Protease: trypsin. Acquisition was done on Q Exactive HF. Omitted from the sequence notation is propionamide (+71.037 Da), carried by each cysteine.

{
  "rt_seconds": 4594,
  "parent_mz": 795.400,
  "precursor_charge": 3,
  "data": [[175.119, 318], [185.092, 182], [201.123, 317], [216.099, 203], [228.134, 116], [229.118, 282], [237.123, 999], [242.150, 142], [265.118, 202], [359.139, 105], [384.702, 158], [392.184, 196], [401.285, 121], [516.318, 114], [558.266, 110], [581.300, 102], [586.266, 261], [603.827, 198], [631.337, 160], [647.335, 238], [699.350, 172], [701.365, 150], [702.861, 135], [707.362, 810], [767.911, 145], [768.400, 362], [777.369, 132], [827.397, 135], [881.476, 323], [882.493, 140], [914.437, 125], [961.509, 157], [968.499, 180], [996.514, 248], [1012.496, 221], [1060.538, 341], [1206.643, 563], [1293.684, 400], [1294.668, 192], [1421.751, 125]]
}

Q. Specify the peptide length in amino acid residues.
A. The peptide has 21 residues.

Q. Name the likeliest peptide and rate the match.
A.
- TYPSCGGLLQSPIDLHDDILR | 99%

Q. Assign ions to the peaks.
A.
175.119	y1
401.285	y3
516.318	y4
631.337	y5
768.400	y6
384.702	y6²⁺
881.476	y7
996.514	y8
1206.643	y10
603.827	y10²⁺
1293.684	y11
647.335	y11²⁺
1421.751	y12
767.911	y13²⁺
968.499	y17²⁺
1060.538	y19²⁺
707.362	y19³⁺
265.118	b2
702.861	y12-NH3²⁺
237.123	a2
185.092	PS internal
201.123	ID-CO internal
216.099	QS internal
228.134	GGL internal
229.118	ID internal
242.150	LQ internal
359.139	PSC internal
586.266	PSCGGL internal